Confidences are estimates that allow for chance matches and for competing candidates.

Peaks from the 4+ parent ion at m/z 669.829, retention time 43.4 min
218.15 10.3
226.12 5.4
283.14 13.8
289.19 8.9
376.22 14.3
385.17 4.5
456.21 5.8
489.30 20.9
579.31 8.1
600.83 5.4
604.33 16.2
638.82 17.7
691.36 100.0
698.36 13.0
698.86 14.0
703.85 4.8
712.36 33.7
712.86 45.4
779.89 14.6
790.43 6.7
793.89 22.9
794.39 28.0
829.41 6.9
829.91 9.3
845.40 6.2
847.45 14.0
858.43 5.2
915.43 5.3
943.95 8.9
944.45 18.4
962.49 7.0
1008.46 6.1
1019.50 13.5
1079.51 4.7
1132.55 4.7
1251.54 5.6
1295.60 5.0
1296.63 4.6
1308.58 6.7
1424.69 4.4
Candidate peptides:
1. KYSSLPDRPTMFYAGDGVSDLSAAK 99%
Modifications: none
Calculated monoisotopic mass: 2675.2901 Da
Backbone bonds with an ion: 13 of 24
Neutral mass: 2675.287 Da
Fragment assignments: 691.36 y7; 712.86 b12²⁺ isotope; 712.36 b12²⁺; 794.39 b13²⁺ isotope; 793.89 b13²⁺; 489.30 y5; 944.45 b17²⁺ isotope; 638.82 b11²⁺; 604.33 y6; 376.22 y4; 847.45 y9; 1019.50 y11; 218.15 y2; 829.91 b14²⁺ isotope; 943.95 b17²⁺; 289.19 y3; 579.31 b5; 829.41 b14²⁺; 790.43 y8; 915.43 b16²⁺; 703.85 b12-NH3²⁺

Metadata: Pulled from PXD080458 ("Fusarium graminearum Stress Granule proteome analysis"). The sample comes from Fusarium graminearum. Conditions of this sample: extract: stress granule-enriched fraction. Peptides were generated by digestion with trypsin. The instrument used was Q Exactive.